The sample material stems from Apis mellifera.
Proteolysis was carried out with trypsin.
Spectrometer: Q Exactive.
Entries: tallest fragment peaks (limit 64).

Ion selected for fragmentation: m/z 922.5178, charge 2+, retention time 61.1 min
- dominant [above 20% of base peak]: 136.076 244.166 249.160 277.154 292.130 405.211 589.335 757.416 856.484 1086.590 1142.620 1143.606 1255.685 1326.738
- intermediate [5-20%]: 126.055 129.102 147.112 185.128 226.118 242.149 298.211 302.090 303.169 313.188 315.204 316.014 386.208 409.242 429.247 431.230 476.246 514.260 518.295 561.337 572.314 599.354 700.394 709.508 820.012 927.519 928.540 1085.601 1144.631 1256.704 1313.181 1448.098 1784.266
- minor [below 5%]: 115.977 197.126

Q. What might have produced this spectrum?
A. LYQLALGGTAVGTGLNAPK (confident)

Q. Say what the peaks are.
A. 129.102 [y1-H2O], 136.076 [Y immonium], 147.112 [y1], 185.128 [int(LA)], 242.149 [int(QL)], 244.166 [y2], 249.160 [a2], 277.154 [b2], 292.130 [int(YQ)], 298.211 [int(LAL)], 313.188 [int(QLA)], 315.204 [y3], 405.211 [b3], 429.247 [y4], 476.246 [int(YQLA)], 518.295 [b4], 561.337 [a5], 572.314 [b5-NH3], 589.335 [b5], 599.354 [y6], 700.394 [y7], 757.416 [y8], 856.484 [y9], 927.519 [y10], 1085.601 [y12], 1142.620 [y13], 1144.631 [b12], 1255.685 [y14], 1326.738 [y15]

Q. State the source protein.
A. fumarate hydratase (LOC724321, A0A7M7MPS0), residues 269 to 287.